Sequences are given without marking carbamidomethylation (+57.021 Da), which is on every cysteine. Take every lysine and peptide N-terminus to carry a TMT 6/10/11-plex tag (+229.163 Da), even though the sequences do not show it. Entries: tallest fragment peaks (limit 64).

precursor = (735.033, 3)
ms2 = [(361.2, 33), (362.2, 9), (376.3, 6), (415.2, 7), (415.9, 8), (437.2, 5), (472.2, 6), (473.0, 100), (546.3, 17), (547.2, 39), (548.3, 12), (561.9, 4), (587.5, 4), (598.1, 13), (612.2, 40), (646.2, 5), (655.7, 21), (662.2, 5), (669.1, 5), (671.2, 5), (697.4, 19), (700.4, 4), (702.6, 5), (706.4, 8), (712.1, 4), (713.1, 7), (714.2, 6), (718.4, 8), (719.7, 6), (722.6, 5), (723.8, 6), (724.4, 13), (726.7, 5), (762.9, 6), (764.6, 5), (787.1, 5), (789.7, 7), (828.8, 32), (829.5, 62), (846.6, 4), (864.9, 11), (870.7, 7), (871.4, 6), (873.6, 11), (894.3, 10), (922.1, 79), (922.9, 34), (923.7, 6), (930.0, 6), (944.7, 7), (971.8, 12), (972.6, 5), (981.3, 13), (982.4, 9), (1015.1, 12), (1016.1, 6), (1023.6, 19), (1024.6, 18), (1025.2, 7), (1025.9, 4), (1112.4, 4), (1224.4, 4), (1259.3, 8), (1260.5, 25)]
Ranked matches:
* KLEDFMSTMDAN(+0.98)GER (confidence 98%)
Chemical formula: C87[13C]8H153N21[15N]2O32S2
Calculated mass: 2202.0703 Da
Matched intensity: 60%
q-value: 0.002
Protein's organism: Homo sapiens
Order not fixed by the main ion series: T8-M9, G13-E14
Assigned peaks: 361.2 y3; 362.2 y3 M+1; 473.0 b4++; 546.3 b5++; 547.2 y5; 548.3 y5 M+1; 587.5 b1; 612.2 b6++; 655.7 b7++; 662.2 y6; 700.4 b2; 828.8 b10++; 829.5 b3; 864.9 b11++; 894.3 y8; 922.1 b12++; 981.3 y9; 982.4 y9 M+1; 1015.1 b14++; 1112.4 y10; 1259.3 y11

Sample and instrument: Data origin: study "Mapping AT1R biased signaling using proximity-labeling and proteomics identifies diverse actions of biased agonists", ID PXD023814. In terms of species, the sample is from Homo sapiens. Peptides were generated by digestion with trypsin. MS/MS fragmentation: CID. Fragment tolerance: 0.5 m/z.